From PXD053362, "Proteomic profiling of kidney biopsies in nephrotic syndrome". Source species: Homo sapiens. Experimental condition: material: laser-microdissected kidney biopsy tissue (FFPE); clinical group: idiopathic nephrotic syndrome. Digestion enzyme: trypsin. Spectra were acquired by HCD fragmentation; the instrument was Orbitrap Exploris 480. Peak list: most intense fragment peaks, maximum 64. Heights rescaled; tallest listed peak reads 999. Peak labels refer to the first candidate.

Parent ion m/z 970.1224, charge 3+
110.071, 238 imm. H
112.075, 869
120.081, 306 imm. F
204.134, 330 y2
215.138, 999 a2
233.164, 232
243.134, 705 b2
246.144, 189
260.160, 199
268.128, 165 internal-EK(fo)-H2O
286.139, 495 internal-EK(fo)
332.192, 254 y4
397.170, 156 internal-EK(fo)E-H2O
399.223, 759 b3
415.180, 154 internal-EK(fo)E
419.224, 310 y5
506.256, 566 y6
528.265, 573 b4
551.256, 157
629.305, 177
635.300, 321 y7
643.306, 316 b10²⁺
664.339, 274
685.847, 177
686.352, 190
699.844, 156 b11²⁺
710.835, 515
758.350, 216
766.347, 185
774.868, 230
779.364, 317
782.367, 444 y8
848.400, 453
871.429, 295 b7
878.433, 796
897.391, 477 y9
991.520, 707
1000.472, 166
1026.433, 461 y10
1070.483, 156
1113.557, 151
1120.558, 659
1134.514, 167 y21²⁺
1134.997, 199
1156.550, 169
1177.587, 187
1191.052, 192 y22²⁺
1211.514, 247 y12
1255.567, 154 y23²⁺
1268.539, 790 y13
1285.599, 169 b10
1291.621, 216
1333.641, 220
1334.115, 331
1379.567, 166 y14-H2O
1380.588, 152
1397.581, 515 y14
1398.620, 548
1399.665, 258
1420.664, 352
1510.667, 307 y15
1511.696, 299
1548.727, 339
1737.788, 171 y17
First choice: LEK(fo)EIETYHNLLEGGQEDFESSGAGK (prob. 90%)
PTMs: formylation on K3; Precursor mass error: +1.5 ppm; Backbone bonds with an ion: 19 of 25; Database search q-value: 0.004; Protein match: Keratin, type I cytoskeletal 9 (KRT9, P35527); Species: Homo sapiens; Measured neutral mass: 2907.345 Da